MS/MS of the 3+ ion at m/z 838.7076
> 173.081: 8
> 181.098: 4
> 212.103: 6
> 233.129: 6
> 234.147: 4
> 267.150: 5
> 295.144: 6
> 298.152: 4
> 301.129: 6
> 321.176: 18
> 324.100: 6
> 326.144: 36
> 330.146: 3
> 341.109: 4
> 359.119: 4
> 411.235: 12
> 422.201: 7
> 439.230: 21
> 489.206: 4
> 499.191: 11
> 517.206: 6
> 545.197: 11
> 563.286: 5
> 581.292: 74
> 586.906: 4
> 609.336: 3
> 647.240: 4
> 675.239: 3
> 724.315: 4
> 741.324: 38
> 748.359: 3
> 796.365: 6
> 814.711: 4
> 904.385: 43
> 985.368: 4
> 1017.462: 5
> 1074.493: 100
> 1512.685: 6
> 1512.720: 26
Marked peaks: y2 +SK = 234.147, y3 +S = 321.176, y5 +PY = 581.292, y6 +C[+57.0215] = 741.324, y7 +Y = 904.385, y8 +L = 1017.462, y9 +G = 1074.493, y14 = 1512.720, b3 +EDN = 359.119, b4 +W = 545.197, y5-18 = 563.286, b3-18 = 341.109, b5-17 = 675.239, b7-17 = 985.368, a4 = 517.206, int PGG = 212.103, int FF-28 = 267.150, int FF = 295.144, int NW = 301.129, int YC[+57.0215] = 324.100, int PGGN = 326.144, int PGGNI = 439.230
Call: EDNWFFYPGGNIGLYC[+57.0215]PYSSK
Confidence: 99%
Mods: carbamidomethylation on C16 | Chemical formula: C118H156N26O34S | Explained intensity: 82% | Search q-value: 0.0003 | Source protein: Reelin (RELN, P78509) | Position in protein: 1967-1987 | Species: Homo sapiens | Measured neutral mass: 2513.101 Da | Residues the ladder does not order: E1-N3, F5-Y7, P8-I12, P17-Y18, S20-K21

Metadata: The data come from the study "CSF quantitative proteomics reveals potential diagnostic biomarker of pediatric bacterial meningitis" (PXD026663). Species of origin: Homo sapiens. The sample: material: cerebrospinal fluid. Peptides were produced with trypsin as the protease. Measured on Q Exactive. Where isotope peaks gave a fragment's charge, it was converted to its singly charged m/z.